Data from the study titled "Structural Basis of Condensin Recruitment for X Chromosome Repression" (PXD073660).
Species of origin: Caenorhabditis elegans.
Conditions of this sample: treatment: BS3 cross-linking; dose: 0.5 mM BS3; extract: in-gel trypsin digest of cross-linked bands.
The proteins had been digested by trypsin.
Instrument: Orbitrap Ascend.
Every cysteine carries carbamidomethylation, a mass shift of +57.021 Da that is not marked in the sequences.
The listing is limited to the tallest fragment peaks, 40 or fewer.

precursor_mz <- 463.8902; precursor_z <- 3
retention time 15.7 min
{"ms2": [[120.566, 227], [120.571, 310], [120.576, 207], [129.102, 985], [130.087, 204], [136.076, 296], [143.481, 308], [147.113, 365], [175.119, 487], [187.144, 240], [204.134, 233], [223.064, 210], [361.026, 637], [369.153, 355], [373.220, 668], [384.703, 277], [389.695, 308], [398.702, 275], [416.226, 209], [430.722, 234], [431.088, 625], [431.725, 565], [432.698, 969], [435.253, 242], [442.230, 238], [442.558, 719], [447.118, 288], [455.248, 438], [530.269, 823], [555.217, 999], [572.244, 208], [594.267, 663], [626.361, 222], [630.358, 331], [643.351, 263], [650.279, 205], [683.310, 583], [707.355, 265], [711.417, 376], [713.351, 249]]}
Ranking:
  RN[Ammonia-loss]DADKINAM[Oxidation]SR - possible
Peak labels:
y1: 175.119
b3: 369.153
b7-H2O++: 389.695
b7++: 398.702
y4-CH4SO: 416.226
parent-CH4SO+++: 442.558
y5-CH4SO: 530.269
b5: 555.217
y5: 594.267
y6-CH4SO: 643.351
b6: 683.310
y6: 707.355